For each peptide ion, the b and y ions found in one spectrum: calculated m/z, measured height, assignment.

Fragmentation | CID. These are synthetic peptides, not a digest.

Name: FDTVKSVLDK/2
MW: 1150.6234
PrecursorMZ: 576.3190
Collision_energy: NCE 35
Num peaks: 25
262.140 15 y2
263.103 19 b2
281.166 1 y5 2+
296.160 1 b5 2+
345.213 4 y6 2+
364.150 20 b3
375.224 11 y3
389.211 1 b7 2+
394.747 2 y7 2+
445.271 100 y8 2+
445.753 29 b8 2+
463.219 8 b4
474.292 6 y4
502.785 35 y9 2+
503.266 35 b9 2+
561.324 53 y5
591.314 2 b5
678.346 4 b6
689.419 68 y6
777.414 7 b7
788.488 27 y7
889.535 33 y8
890.498 29 b8
1004.562 4 y9
1005.525 31 b9

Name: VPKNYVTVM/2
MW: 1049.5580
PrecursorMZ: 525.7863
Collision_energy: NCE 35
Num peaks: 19
150.058 6 y1
197.128 4 b2
249.127 30 y2
325.223 3 b3
350.174 16 y3
351.203 4 b6 2+
401.727 28 b7 2+
439.266 2 b4
449.243 4 y4
451.261 52 b8 2+
476.252 100 y8 2+
602.330 15 b5
612.306 1 y5
701.398 61 b6
726.349 2 y6
802.446 83 b7
854.444 12 y7
901.514 57 b8
951.497 12 y8

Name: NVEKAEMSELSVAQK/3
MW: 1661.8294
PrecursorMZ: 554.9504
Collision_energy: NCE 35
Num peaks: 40
214.119 11 b2
223.142 1 y4 2+
236.132 1 b4 2+
266.658 1 y5 2+
275.171 3 y2
323.200 4 y6 2+
336.172 1 b6 2+
343.161 2 b3
346.208 12 y3
387.721 3 y7 2+
401.692 3 b7 2+
431.237 8 y8 2+
445.208 21 b8 2+
445.277 21 y4
471.256 1 b4
496.758 4 y9 2+
509.729 17 b9 2+
532.309 44 y5
542.293 1 b5
561.279 1 y10 2+
566.271 16 b10 2+
596.798 1 y11 2+
609.787 13 b11 2+
645.393 29 y6
659.321 4 b12 2+
660.845 4 y12 2+
671.336 4 b6
694.840 5 b13 2+
725.366 100 y13 2+
758.869 6 b14 2+
774.436 7 y7
802.376 6 b7
861.468 5 y8
889.408 3 b8
992.508 1 y9
1018.451 10 b9
1131.535 1 b10
1192.588 1 y11
1218.567 1 b11
1317.635 1 b12

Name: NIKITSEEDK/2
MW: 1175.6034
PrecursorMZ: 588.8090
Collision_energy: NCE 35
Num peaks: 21
228.134 12 b2
262.140 20 y2
304.132 1 y5 2+
329.200 2 b6 2+
356.229 7 b3
391.182 7 y3
458.243 1 b8 2+
469.313 26 b4
475.245 75 y8 2+
520.225 3 y4
531.787 22 y9 2+
570.361 20 b5
607.257 18 y5
657.393 2 b6
708.305 69 y6
786.436 6 b7
821.389 100 y7
915.478 15 b8
949.484 88 y8
1030.505 15 b9
1062.568 1 y9